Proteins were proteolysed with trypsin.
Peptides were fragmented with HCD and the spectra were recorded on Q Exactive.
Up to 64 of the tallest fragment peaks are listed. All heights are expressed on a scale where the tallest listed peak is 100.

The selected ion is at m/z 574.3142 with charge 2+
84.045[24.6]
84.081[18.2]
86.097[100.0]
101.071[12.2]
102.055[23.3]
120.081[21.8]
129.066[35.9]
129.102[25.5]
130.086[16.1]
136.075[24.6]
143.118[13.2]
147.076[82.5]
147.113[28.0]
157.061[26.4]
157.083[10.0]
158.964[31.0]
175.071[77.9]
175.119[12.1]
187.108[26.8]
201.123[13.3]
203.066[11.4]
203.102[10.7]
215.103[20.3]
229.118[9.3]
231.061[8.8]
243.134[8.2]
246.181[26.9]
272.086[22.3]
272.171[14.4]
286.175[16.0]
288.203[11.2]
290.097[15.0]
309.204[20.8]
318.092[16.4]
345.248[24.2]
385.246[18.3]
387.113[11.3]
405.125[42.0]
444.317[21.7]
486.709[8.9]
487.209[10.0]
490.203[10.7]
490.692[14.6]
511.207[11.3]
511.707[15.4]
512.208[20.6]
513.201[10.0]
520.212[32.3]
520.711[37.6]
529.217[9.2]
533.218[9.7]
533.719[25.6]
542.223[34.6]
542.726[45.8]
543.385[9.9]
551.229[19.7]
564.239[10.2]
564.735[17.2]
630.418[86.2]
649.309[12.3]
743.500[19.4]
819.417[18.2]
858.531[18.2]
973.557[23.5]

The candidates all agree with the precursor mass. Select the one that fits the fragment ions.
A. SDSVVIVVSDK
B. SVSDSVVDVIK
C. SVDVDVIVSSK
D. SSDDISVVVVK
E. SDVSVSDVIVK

The answer is D. Counting the matched b and y ions gives 4 for A, 2 for B, 2 for C, 12 for D and 3 for E.

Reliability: very strong, 99%
What each peak is: y1+ (147.113); y2+ (246.181); y3+ (345.248); y4+ (444.317); y5+ (543.385); y6+ (630.418); y7+ (743.500); y8+ (858.531); y9+ (973.557); b2+ (175.071); b3+ (290.097); b4+ (405.125); y1-H2O+ (129.102); y1-NH3+ (130.086); b2-H2O+ (157.061); b3-H2O+ (272.086); b4-H2O+ (387.113); a2+ (147.076); SV internal (187.108); IS internal (201.123); SD internal (203.066); DI internal (229.118); DD internal (231.061); SVV internal (286.175); SDD internal (318.092); SVVV internal (385.246); Imm-K-NH3 (84.081); Imm-L/I (86.097)